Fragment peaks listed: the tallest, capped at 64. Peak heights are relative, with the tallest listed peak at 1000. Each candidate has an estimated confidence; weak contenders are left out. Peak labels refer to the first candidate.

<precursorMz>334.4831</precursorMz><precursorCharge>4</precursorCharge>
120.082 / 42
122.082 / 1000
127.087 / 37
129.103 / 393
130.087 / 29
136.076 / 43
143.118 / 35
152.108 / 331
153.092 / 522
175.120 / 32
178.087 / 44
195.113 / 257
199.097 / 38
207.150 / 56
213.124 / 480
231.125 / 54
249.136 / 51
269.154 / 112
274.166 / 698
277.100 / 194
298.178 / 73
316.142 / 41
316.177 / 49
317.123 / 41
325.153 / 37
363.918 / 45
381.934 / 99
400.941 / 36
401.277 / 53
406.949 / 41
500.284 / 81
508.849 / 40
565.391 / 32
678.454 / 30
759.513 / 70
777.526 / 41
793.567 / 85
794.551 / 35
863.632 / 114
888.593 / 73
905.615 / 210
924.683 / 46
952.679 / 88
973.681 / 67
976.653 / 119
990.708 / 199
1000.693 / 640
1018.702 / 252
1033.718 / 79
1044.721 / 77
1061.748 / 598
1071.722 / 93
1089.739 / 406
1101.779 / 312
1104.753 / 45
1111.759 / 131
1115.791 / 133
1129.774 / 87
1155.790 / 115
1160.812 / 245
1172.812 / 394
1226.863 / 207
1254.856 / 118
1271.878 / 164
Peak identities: none
Proposed peptide: not identified

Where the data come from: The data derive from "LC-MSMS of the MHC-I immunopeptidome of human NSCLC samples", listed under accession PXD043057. Sampled organism(s): Homo sapiens. Experimental condition: material: lung tumor tissue; clinical group: non-small cell lung carcinoma; extract: MHC class I immunoprecipitation (W6/32), eluted peptides. These peptides were analyzed without prior protease digestion. Spectra from orbitrap.